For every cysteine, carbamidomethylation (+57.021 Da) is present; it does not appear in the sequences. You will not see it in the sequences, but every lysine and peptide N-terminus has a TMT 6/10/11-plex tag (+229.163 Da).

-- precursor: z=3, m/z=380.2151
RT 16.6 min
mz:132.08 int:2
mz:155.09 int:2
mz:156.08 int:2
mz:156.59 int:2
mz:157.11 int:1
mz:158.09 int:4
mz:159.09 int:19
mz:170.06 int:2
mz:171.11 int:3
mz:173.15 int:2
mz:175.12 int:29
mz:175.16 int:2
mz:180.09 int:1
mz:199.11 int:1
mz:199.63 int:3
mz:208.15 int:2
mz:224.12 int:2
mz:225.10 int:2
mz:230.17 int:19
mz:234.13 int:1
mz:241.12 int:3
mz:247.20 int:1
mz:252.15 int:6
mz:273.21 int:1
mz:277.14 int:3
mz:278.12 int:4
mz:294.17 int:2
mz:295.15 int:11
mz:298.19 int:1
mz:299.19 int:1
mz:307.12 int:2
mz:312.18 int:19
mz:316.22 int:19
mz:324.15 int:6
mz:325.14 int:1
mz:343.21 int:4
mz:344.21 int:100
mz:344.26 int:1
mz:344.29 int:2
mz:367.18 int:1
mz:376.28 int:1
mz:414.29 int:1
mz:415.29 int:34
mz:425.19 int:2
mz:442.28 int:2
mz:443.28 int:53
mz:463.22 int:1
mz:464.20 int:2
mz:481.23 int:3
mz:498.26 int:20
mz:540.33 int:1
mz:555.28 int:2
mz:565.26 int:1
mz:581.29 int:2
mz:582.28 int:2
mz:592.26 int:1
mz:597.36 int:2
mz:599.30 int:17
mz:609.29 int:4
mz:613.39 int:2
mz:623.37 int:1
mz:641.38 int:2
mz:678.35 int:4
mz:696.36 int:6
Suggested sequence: NVPTWHR (99%)
PTMs: only the fixed ones
Monoisotopic mass: 1137.6246 Da
Precursor mass error: -1.0 ppm
Explained intensity: 84%
Bond coverage: 6 of 6
Neutral mass: 1137.623 Da
Fragment ions:
- 156.59: y2++
- 157.11: y1-H2O
- 158.09: y1-NH3
- 159.09: immonium W
- 171.11: PT-CO internal
- 175.12: y1
- 199.11: PT internal
- 230.17: tag ion
- 241.12: y3-NH3++
- 294.17: y2-H2O
- 295.15: y2-NH3
- 312.18: y2
- 316.22: a1
- 324.15: WH internal
- 344.21: b1
- 415.29: a2
- 425.19: TWH internal
- 443.28: b2
- 481.23: y3-NH3
- 498.26: y3
- 540.33: b3
- 581.29: y4-H2O
- 582.28: y4-NH3
- 599.30: y4
- 623.37: b4-H2O
- 641.38: b4
- 678.35: y5-H2O
- 696.36: y5

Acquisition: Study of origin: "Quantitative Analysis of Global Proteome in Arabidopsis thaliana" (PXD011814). The biological material was derived from Arabidopsis thaliana. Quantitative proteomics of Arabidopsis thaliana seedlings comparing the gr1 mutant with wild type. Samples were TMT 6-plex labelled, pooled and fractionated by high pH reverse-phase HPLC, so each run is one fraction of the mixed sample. The peptides come from proteins digested with trypsin. Fragmentation: HCD; instrument: Q Exactive.